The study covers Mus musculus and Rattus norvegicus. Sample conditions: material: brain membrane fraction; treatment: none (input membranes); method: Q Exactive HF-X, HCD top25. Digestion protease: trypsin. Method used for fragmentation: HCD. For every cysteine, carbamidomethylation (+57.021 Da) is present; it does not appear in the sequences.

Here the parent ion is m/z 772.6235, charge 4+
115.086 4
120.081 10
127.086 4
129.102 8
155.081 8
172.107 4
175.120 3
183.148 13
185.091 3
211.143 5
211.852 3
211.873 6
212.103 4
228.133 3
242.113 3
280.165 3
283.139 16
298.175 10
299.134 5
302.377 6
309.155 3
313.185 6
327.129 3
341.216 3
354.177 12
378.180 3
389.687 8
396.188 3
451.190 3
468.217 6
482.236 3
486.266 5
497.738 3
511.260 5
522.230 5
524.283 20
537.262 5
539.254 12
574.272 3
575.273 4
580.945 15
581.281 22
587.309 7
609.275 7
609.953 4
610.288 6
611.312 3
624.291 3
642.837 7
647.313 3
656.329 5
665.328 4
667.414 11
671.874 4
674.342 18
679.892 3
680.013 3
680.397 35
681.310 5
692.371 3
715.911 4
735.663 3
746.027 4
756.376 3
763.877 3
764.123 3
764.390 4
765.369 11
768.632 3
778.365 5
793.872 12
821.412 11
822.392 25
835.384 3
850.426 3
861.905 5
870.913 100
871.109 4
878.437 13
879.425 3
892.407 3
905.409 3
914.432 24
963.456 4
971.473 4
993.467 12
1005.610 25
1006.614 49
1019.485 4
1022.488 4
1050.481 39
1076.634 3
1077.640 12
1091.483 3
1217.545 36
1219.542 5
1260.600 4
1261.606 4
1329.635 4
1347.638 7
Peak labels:
y1 +R	175.120
y5	537.262
y6 +S	624.291
y7 +G	681.310
y8 +P	778.365
y8++	389.687
y9 +G	835.384
y10 +G	892.407
y15	1217.545
y15++	609.275
y18++ +PSK	765.369
y19++ +G	793.872
y20++ +G	822.392
y21++ +P	870.913
y21+++	580.945
y22++ +S	914.432
y22+++	609.953
y24++ +PL	1019.485
y24+++	680.013
b4	486.266
b5 +T	587.309
b6 +S	674.342
b7 +F	821.412
b8 +G	878.437
b9 +N(deam)	993.467
b10 +G	1050.481
b11++ +P	574.272
b12 +L	1260.600
b13 +S	1347.638
y21-H2O++	861.905
y22-H2O++	905.409
b6-H2O	656.329
b13-H2O	1329.635
b13-H2O++	665.328
a10	1022.488
internal-GP-CO	127.086
internal-GP	155.081
internal-PL-CO	183.148
internal-SP	185.091
internal-PL	211.143
internal-PGG	212.103
internal-SPG	242.113
internal-PLS-H2O	280.165
internal-PLS	298.175
internal-SPGG	299.134
internal-PGGP	309.155
internal-PSK	313.185
internal-GN(deam)GP	327.129
internal-PGGPS	396.188
internal-PGGPSK	524.283
immonium F	120.081
y21+++ iso1	581.281
y22+++ iso1	610.288
b12 iso1	1261.606
Sequences that fit:
1. RESLTSFGN(deam)GPLSPGGPSKPGGGGGGPGSSSTSR: very strong
PTMs: deamidation on N9
Chemical formula: C127H203N41O49
Error: -0.1 ppm
Share of listed intensity explained: 63%
Backbone bonds with an ion: 21 of 33
Protein match: Inositol 1,4,5-trisphosphate-gated calcium channel ITPR1 (Itpr1, P11881)
Protein positions: 1753-1786
Neutral mass: 3086.465 Da